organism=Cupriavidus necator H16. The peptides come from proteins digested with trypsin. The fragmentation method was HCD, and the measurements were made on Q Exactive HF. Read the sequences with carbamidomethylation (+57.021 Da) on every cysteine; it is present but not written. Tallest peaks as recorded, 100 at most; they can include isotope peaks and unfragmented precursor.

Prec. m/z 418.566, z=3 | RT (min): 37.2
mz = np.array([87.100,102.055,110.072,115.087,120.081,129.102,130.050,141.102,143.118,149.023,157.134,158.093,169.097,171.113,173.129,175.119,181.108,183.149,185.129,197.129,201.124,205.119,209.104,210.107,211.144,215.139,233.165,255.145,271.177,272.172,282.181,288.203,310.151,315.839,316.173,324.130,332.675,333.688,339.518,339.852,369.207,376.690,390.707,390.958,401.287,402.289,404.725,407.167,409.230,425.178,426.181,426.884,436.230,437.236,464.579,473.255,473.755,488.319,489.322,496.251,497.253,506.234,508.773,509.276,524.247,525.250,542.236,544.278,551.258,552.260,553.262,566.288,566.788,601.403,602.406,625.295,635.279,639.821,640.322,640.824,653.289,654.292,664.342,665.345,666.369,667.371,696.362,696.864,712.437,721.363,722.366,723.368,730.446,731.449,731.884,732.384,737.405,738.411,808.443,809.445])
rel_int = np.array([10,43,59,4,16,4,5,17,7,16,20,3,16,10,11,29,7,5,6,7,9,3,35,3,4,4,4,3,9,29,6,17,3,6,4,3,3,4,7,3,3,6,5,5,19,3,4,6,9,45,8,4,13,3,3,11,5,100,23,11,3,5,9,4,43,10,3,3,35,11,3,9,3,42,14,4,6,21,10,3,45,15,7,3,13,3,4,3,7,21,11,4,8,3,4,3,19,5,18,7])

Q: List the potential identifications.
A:
1. HATDVEISLLR	confident

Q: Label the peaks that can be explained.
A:
  102.055 E immonium
  110.072 H immonium
  158.093 y1-NH3
  173.129 int. IS-CO
  175.119 y1
  181.108 a2
  201.124 int. IS
  209.104 b2
  210.107 b2 isotope
  271.177 y2-NH3
  288.203 y2
  310.151 b3
  401.287 y3
  402.289 y3 isotope
  407.167 b4-H2O
  425.178 b4
  426.181 b4 isotope
  488.319 y4
  489.322 y4 isotope
  496.251 a5
  497.253 a5 isotope
  506.234 b5-H2O
  524.247 b5
  525.250 b5 isotope
  601.403 y5
  602.406 y5 isotope
  625.295 a6
  635.279 b6-H2O
  653.289 b6
  654.292 b6 isotope
  712.437 y6-H2O
  730.446 y6
  731.449 y6 isotope